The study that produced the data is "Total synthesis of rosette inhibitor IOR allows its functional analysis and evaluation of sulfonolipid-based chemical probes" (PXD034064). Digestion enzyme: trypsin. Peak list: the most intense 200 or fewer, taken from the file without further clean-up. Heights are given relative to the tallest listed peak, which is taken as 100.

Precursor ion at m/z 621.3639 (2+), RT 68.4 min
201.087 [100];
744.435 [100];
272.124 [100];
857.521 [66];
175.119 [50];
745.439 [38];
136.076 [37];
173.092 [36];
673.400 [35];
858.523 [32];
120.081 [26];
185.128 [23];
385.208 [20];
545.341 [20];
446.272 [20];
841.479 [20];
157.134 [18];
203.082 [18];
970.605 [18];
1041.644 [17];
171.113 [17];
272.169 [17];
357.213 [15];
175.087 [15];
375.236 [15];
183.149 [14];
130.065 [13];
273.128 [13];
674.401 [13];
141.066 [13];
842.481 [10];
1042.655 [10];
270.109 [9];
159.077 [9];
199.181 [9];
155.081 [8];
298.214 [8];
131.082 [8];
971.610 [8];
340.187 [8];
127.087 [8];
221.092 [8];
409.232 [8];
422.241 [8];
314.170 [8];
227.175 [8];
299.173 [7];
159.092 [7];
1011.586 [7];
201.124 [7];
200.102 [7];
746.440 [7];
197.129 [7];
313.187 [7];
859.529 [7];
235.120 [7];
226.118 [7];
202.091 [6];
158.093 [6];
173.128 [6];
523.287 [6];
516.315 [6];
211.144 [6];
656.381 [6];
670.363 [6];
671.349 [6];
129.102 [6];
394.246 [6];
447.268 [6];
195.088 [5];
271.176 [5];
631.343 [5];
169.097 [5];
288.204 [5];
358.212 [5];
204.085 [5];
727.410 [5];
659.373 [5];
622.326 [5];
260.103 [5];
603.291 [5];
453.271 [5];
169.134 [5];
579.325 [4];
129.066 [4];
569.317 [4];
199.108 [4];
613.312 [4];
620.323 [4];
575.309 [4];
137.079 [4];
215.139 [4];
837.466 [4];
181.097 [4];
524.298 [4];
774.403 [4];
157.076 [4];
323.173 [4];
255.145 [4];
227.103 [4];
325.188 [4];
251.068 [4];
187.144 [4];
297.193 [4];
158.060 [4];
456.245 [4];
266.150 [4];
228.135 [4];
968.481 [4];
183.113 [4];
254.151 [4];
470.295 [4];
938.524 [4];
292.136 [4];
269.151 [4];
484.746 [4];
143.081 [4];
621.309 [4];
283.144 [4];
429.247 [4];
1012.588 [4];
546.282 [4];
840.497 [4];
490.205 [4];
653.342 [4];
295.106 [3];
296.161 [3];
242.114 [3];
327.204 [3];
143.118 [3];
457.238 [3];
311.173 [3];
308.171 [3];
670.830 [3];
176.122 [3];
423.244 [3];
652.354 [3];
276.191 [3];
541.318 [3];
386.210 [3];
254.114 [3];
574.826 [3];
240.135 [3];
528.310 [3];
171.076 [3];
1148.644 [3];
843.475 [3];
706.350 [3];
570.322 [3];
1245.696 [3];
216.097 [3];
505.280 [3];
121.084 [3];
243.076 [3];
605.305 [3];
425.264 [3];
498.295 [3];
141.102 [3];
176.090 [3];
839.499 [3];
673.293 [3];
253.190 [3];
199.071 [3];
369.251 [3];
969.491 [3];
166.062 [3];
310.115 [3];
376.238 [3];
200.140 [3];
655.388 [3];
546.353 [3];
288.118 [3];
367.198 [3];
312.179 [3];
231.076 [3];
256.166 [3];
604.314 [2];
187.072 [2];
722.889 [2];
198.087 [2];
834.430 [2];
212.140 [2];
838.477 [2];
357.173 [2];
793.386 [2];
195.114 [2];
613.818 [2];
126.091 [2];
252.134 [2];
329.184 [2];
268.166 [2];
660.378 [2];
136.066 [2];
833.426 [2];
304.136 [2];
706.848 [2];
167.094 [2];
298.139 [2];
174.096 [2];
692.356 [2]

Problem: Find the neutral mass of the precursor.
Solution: 1240.713 Da, obtained as 2 × (m/z − 1.00728).

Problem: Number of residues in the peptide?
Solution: Residue count: 12.

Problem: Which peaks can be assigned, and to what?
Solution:
175.12  y1
288.20  y2
375.24  y3
446.27  y4
545.34  y5
673.40  y6
744.44  y7
857.52  y8
970.61  y9
1041.64  y10
201.09  b2
272.12  b3
385.21  b4
498.30  b5
158.09  y1-17
271.18  y2-17
358.21  y3-17
429.25  y4-17
528.31  y5-17
655.39  y6-18
727.41  y7-17
840.50  y8-17
254.11  b3-18
367.20  b4-18
173.09  a2
357.21  a4
470.30  a5
143.12  VA-28 internal
157.13  AL-28 internal
171.11  VA internal
173.13  SL-28 internal
183.11  SL-18 internal
185.13  AL internal
199.18  LL-28 internal
200.10  AQ internal
200.14  QV-28 internal
201.12  SL internal
227.18  LL internal
228.14  QV internal
296.16  EAL-18 internal
298.21  ALL internal
299.17  AQV internal
313.19  LAQ internal
314.17  EAL internal
369.25  ALLA internal
174.10  a2 13C
176.12  y1 13C
202.09  b2 13C
273.13  b3 13C
376.24  y3 13C
386.21  b4 13C
674.40  y6 13C
745.44  y7 13C
746.44  y7 13C2
858.52  y8 13C
859.53  y8 13C2
971.61  y9 13C
1042.66  y10 13C

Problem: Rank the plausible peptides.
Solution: AEALLAQVASLR
Probability correct: 99%
Alternatives: none
Looks chimeric with: GTEIQSPHGIPLDLLDR (3+), giving b2 159.08, b3 288.12, y4 516.32, y5 631.34, y7 841.48, y9 1011.59, y10 1148.64, y11 1245.70